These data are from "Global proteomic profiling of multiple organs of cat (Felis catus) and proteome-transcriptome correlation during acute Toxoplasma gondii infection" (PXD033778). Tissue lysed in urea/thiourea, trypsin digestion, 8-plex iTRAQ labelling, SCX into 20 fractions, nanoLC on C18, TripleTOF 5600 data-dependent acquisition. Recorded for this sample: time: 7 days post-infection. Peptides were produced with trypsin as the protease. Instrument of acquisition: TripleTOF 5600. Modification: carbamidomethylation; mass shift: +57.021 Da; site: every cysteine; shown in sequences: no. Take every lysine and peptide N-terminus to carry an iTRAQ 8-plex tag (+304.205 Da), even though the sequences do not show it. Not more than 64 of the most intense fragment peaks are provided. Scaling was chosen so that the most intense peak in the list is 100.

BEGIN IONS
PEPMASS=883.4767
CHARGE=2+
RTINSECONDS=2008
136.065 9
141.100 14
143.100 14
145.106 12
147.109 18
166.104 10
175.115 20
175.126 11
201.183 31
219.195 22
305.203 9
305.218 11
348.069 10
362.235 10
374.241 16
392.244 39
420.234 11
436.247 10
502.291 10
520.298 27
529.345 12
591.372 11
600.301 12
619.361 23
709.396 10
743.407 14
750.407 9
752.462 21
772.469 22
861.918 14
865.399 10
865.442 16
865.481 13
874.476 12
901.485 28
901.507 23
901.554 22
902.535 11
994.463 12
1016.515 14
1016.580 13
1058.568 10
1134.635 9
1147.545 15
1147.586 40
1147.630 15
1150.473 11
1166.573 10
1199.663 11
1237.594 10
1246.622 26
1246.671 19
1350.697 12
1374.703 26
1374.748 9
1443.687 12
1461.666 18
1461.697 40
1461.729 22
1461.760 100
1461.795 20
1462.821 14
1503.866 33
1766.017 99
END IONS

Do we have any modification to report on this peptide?
No, none to report.

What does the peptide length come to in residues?
Peptide length = 13 residues.

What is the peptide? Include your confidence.
SQVMDEATALQLR
Probability correct: 0.99

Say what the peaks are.
| m/z | ion |
|---|---|
| 392.244 | b1 |
| 502.291 | b2-H2O |
| 520.298 | b2 |
| 529.345 | y4 |
| 591.372 | a3 |
| 619.361 | b3 |
| 750.407 | b4 |
| 772.469 | y7 |
| 865.442 | b5 |
| 874.476 | p-H2O^2+ |
| 901.507 | y8 |
| 994.463 | b6 |
| 1147.586 | y10 |
| 1166.573 | b8 |
| 1237.594 | b9 |
| 1246.622 | y11 |
| 1350.697 | b10 |
| 1374.703 | y12 |
| 1461.729 | b11-NH3 |